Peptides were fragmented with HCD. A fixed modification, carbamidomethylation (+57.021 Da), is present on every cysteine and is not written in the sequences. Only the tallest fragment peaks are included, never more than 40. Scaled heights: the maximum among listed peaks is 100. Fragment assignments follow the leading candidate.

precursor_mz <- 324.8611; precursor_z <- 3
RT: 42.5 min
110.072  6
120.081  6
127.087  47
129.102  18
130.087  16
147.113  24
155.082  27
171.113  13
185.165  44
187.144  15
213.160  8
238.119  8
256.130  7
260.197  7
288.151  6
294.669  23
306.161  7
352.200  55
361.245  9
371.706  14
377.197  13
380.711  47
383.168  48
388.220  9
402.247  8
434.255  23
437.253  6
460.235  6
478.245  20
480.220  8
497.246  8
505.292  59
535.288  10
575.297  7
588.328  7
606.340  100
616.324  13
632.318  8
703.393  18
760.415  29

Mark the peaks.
{"y1": 147.113, "y3": 434.255, "y4": 505.292, "y5": 606.340, "y6": 703.393, "y6(2+)": 352.200, "y7": 760.415, "y7(2+)": 380.711, "y8(2+)": 437.253, "b2": 213.160, "y1-H2O": 129.102, "y1-NH3": 130.087, "y5-H2O": 588.328, "y5-H2O(2+)": 294.669, "y7-H2O(2+)": 371.706, "a2": 185.165, "GP-CO internal": 127.087, "GP internal": 155.082, "LG internal": 171.113, "GPT-H2O internal": 238.119, "GPT internal": 256.130, "MR internal": 288.151, "TAMR internal": 460.235}

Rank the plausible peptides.
VLGPTAMRK
Conf.: confident
Alternative assignments: nothing close